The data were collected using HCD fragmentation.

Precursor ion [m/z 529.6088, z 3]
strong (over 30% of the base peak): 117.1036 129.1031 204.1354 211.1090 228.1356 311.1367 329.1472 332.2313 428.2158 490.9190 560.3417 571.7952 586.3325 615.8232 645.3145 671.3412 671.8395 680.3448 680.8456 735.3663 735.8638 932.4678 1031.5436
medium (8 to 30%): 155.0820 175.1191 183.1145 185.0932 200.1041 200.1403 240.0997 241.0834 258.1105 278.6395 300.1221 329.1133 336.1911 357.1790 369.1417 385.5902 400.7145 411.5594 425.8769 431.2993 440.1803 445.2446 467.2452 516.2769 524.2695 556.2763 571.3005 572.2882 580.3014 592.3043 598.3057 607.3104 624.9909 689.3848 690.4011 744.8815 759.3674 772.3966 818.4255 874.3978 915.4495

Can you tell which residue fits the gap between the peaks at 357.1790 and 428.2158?
Measured gap 71.0368 versus residue mass 71.0371: a match to alanine (A).

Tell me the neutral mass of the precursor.
First m/z − 1.00728, then × 3: 1585.805 Da.

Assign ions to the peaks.
204.1354,y2+ +GK
332.2313,y3+ +K
431.2993,y4+ +V
560.3417,y5+ +E
689.3848,y6+ +E
818.4255,y7+ +E
932.4678,y8+ +N
1031.5436,y9+ +V
516.2769,y9++
580.3014,y10++ +Q
615.8232,y11++ +A
680.3448,y12++ +E
228.1356,b2+ +VQ
357.1790,b3+ +E
428.2158,b4+ +A
556.2763,b5+ +Q
129.1031,y1-H2O+
336.1911,y6-H2O++
400.7145,y7-H2O++
915.4495,y8-NH3+
571.3005,y10-H2O++
571.7952,y10-NH3++
607.3104,y11-NH3++
671.3412,y12-H2O++
735.3663,y13-H2O++
735.8638,y13-NH3++
211.1090,b2-NH3+
200.1403,a2+
200.1041,AQ internal
240.0997,QE-H2O internal
258.1105,QE internal
311.1367,QEA-H2O internal
329.1472,QEA internal
671.8395,y12-H2O++ iso1
680.8456,y12++ iso1

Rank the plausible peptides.
VQEAQVNEEEVKGK [99%]

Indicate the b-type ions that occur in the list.
b2, b3, b4 and b5.

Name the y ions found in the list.
y2, y3, y4, y5, y6, y7, y8, y9, y10, y11 and y12.

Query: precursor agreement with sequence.
The m/z should be 529.6055 in theory, so the error is +6.2 ppm.

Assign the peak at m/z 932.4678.
The peak at m/z 932.4678 belongs to y8+, i.e. the last 8 residues (NEEEVKGK), charge 1+.